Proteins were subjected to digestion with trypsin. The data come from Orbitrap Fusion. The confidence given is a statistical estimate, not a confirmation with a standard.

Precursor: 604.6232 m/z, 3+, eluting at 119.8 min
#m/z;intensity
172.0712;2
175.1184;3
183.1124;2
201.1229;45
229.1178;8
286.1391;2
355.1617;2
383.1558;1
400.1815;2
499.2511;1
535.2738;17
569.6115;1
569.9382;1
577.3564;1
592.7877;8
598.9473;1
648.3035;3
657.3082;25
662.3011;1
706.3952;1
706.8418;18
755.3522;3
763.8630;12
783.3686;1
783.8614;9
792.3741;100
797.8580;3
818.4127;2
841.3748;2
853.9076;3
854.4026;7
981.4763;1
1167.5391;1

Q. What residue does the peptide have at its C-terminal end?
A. Arginine, symbol R.

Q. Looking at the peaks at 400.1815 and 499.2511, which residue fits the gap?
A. The difference is 99.0696, which corresponds to valine (V), residue mass 99.0684.

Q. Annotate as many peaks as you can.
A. 175.1184: y1 | 577.3564: y4 | 706.3952: y5 | 535.2738: y8++ | 592.7877: y9++ | 657.3082: y10++ | 706.8418: y11++ | 763.8630: y12++ | 792.3741: y13++ | 229.1178: b2 | 286.1391: b3 | 400.1815: b4 | 499.2511: b5 | 818.4127: y6-NH3 | 981.4763: y7-NH3 | 1167.5391: y9-NH3 | 648.3035: y10-H2O++ | 755.3522: y12-NH3++ | 783.3686: y13-H2O++ | 783.8614: y13-NH3++ | 383.1558: b4-NH3 | 201.1229: a2 | 598.9473: prec-NH3+++ | 172.0712: GN internal

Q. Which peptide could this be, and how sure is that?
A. DLGNVEDAYEEVFRR (confident, 99%)

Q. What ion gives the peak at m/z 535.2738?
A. Identity of m/z 535.2738: y8++ - the last 8 residues (AYEEVFRR), charge 2+.

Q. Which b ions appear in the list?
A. b2, b3, b4 and b5.

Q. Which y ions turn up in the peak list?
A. y1, y4, y5, y8, y9, y10, y11, y12 and y13.